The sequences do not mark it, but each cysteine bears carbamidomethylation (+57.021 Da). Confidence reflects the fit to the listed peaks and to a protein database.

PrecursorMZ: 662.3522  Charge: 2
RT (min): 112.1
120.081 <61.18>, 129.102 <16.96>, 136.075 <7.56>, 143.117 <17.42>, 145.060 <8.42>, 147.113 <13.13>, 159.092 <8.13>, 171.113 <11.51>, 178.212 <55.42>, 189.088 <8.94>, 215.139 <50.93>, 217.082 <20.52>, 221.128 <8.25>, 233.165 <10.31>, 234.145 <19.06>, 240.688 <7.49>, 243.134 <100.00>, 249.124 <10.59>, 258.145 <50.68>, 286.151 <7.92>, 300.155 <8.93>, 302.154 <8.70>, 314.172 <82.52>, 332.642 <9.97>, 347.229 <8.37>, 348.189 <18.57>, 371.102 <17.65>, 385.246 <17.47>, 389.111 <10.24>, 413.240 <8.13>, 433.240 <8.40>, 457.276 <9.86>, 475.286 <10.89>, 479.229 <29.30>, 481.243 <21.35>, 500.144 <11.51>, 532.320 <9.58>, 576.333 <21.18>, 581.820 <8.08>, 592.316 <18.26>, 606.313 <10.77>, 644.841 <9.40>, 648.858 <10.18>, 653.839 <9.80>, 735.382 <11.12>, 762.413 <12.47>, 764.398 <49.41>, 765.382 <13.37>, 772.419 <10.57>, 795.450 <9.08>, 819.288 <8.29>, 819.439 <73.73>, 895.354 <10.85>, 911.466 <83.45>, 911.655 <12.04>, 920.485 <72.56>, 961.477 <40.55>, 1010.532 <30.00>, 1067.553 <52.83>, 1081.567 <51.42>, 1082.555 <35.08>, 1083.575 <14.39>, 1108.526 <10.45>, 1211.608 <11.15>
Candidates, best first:
1. LEAVFTALMNSK, probability 0.99
Elemental formula: C59H98N14O18S
Explained intensity: 48%
Bond coverage: 9 of 11
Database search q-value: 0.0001
Measured neutral mass: 1322.690 Da
Matched peaks:
147.113 → y1
234.145 → y2
348.189 → y3
479.229 → y4
592.316 → y5
764.398 → y7
911.466 → y8
1010.532 → y9
1081.567 → y10
243.134 → b2
314.172 → b3
413.240 → b4
129.102 → y1-18
215.139 → a2
385.246 → a4
653.839 → prec-17(2+)
143.117 → int. AV-28
171.113 → int. AV
221.128 → int. FT-28
249.124 → int. FT
300.155 → int. EAV
120.081 → imm F

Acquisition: The analysed material came from Macaca mulatta. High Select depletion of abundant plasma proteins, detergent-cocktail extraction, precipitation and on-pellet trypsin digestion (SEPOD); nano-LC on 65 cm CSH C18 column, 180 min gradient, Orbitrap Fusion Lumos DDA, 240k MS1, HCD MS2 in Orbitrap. Conditions of this sample: material: depleted plasma; health: cortical injury of primary motor cortex; time: 14 days after injury (before second infusion). The peptides result from digestion with trypsin. For these measurements the instrument was Orbitrap Fusion Lumos and fragmentation was done by HCD.